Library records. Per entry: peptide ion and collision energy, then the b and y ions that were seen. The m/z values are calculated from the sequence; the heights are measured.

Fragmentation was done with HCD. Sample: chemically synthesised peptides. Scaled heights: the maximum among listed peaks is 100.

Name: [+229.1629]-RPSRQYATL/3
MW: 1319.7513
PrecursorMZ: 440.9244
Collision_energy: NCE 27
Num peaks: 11
132.102 100 y1
193.639 36 b1 2+
233.150 86 y2
363.732 21 b4 2+
376.208 7 y6 2+
427.762 14 b5 2+
468.251 7 y8 2+
509.293 14 b6 2+
544.812 29 b7 2+
595.336 29 b8 2+
935.495 14 y8

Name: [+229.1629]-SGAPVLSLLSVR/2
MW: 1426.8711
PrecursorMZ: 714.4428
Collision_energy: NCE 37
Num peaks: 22
175.119 61 y1
274.187 8 y2
317.202 29 b1
361.219 8 y3
374.224 33 b2
445.261 86 b3
474.303 7 y4
492.316 4 y9 2+
542.314 6 b4
587.388 7 y5
641.382 47 b5
674.420 14 y6
754.466 28 b6
787.504 14 y7
841.498 44 b7
886.572 7 y8
954.582 28 b8
983.625 100 y9
1054.662 12 y10
1067.666 21 b9
1111.683 39 y11
1154.698 13 b10

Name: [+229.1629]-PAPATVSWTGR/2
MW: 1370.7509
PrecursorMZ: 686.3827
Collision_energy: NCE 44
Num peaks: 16
175.119 75 y1
232.140 28 y2
327.223 10 b1
333.188 15 y3
398.260 100 b2
439.230 5 y8 2+
519.267 16 y4
566.350 32 b4
606.299 18 y5
667.398 47 b5
705.368 8 y6
766.466 13 b6
806.416 8 y7
853.498 16 b7
974.505 33 y9
1045.542 7 y10

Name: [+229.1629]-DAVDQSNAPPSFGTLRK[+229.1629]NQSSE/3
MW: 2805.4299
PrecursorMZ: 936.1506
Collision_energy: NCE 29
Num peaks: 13
345.197 43 b1
416.234 29 b2
515.303 29 b3
630.330 86 b4
758.388 14 b5
888.976 100 y14 2+
921.484 14 y6
924.494 29 y15 2+
959.463 29 b7
1030.500 43 b8
1089.061 43 y18 2+
1146.574 14 y19 2+
1231.627 14 y21 2+

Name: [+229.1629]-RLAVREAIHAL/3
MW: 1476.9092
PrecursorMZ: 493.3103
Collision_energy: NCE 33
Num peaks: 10
132.102 17 y1
203.139 31 y2
340.198 8 y3
386.271 2 b1
413.285 4 b5 2+
477.806 8 b6 2+
513.325 21 b7 2+
569.867 75 b8 2+
638.396 100 b9 2+
673.915 8 b10 2+

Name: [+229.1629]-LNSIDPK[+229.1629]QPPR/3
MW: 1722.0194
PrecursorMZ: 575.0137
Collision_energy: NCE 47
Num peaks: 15
175.119 43 y1
272.172 13 y2
343.254 46 b1
369.224 52 y3
427.774 2 y5 2+
457.297 41 b2
476.301 100 y6 2+
497.283 11 y4
544.329 58 b3
613.879 8 b7 2+
657.413 12 b4
677.908 3 b8 2+
772.440 53 b5
869.493 2 b6
951.594 16 y6

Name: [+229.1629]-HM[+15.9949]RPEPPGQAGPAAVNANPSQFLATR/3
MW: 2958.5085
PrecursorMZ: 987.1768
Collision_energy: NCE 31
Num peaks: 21
448.734 33 b5 2+
638.327 17 b9 2+
670.366 33 b3
673.845 17 b10 2+
702.356 33 b11 2+
778.913 17 y15 2+
786.401 50 b13 2+
821.920 67 b14 2+
871.454 50 b15 2+
896.461 50 b5
919.500 100 y8
928.475 33 b16 2+
963.994 17 b17 2+
1021.015 50 b18 2+
1032.535 67 y21 2+
1033.542 50 y9
1104.580 50 y10
1218.623 100 y11
1317.691 50 y12
1388.728 33 y13
1403.705 17 b11